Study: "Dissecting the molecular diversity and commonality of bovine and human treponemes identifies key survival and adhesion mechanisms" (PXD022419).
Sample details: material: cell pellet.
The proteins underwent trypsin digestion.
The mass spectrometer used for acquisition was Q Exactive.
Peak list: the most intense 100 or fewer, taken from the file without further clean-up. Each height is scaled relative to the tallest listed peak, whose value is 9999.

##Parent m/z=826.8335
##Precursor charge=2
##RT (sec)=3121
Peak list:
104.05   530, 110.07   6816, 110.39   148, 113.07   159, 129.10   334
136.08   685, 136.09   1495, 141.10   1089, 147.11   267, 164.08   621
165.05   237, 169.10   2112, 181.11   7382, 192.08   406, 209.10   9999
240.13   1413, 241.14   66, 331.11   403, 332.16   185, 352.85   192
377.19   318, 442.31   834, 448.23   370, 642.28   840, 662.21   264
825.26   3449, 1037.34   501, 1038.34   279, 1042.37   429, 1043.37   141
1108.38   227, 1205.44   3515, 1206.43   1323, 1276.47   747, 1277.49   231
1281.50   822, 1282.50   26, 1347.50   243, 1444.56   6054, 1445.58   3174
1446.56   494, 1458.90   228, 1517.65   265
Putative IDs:
1. HAPAAPAPDMGGMGGMY + a sodium ion in place of a proton (+21.982 Da) (site open) | 40%
2. something unlisted | 60%
Observed mass: 1651.652 Da
Explained peaks:
imm. M: 104.05
imm. H: 110.07
imm. Y: 136.08
internal AP-CO: 141.10
internal AP: 169.10
a2: 181.11
b2: 209.10
internal APA: 240.13
internal APA 13C: 241.14
b4: 377.19
b5: 448.23
y10: 1037.34
y11: 1108.38
y12: 1205.44
y13: 1276.47
y14: 1347.50
y15: 1444.56